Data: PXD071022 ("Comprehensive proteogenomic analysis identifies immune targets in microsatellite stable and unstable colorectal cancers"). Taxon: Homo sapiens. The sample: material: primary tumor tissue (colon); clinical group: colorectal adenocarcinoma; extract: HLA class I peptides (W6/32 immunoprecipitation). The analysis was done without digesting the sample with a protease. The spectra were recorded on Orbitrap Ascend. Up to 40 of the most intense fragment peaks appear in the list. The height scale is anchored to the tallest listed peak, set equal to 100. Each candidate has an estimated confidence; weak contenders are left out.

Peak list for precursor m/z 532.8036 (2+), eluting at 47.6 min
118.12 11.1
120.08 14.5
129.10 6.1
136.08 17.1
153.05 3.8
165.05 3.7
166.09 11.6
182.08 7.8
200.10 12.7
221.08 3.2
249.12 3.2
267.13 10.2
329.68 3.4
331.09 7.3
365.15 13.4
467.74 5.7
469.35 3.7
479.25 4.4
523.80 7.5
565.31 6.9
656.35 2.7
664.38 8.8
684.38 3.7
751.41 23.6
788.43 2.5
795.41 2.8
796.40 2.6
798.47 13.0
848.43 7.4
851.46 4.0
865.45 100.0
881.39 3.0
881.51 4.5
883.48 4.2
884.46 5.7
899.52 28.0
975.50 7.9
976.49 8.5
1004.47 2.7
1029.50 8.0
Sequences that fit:
1. KKLVEEATF - 0.90
PTMs: none; Chemical formula: C49H81N11O15; Backbone bonds with an ion: 3 of 8; From protein: Serine/threonine-protein kinase ATR (ATR, Q13535); Measured neutral mass: 1063.593 Da; Residues the ladder does not order: K1-V4, E5-A7
Peak labels: [(166.09, "y1"), (267.13, "y2"), (469.35, "b4"), (798.47, "b7"), (899.52, "b8"), (249.12, "y2-H2O"), (881.51, "b8-H2O"), (523.80, "precursor-H2O^2"), (120.08, "immonium F")]
Probable co-eluting peptide: AQNSVRLNY (2+), giving y1 182.08, b2 200.10, y4 565.31, b6 656.35, y5 664.38, y6 751.41, y7 865.45, b8 883.48